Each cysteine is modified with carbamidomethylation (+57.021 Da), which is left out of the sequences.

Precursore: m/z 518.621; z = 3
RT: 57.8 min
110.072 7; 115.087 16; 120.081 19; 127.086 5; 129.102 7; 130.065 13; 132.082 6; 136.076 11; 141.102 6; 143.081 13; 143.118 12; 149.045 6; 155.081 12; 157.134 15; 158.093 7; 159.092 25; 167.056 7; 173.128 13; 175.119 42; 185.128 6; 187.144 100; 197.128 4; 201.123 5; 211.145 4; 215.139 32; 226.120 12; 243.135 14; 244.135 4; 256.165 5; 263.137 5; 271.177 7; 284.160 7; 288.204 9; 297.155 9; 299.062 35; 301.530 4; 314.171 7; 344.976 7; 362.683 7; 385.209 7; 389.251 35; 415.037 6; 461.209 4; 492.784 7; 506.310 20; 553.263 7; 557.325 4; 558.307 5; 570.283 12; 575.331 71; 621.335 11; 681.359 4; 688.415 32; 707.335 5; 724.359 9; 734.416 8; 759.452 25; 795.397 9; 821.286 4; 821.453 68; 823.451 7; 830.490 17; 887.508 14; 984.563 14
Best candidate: AALEANPGAALWTLR
Confidence in the match: high
Lower-ranked matches: none
Elemental formula: C70H112N20O20 | Share of listed intensity explained: 51% | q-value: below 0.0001 | Measured neutral mass: 1552.841 Da
Peaks accounted for: y1+ = 175.12 | y2+ = 288.20 | y3+ = 389.25 | y4+ = 575.33 | y5+ = 688.42 | y6+ = 759.45 | y7+ = 830.49 | y8+ = 887.51 | y9+ = 984.56 | y9++ = 492.78 | b2+ = 143.08 | b3+ = 256.17 | b4+ = 385.21 | b6+ = 570.28 | b8+ = 724.36 | b9+ = 795.40 | y1-NH3+ = 158.09 | y2-NH3+ = 271.18 | y4-H2O+ = 557.33 | y4-NH3+ = 558.31 | b6-NH3+ = 553.26 | b8-NH3+ = 707.34 | a2+ = 115.09 | int PG-CO = 127.09 | int PG = 155.08 | int AL-CO = 157.13 | int AL = 185.13 | int PGA = 226.12 | int LE = 243.14 | int PGAA = 297.16 | int ALE = 314.17 | immonium W = 159.09
Looks chimeric with: TLSLDAFIR/2 at m/z 518.30, with b2+ = 215.14 | y4+ = 506.31 | y5+ = 621.34 | y6+ = 734.42 | y7+ = 821.45

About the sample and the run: This one is from Streptomyces peucetius subsp. caesius. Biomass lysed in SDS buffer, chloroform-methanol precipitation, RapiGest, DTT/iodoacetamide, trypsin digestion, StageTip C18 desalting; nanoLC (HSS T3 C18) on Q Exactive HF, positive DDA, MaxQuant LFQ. Digestion enzyme: trypsin. Instrument = Q Exactive HF; fragmentation = HCD.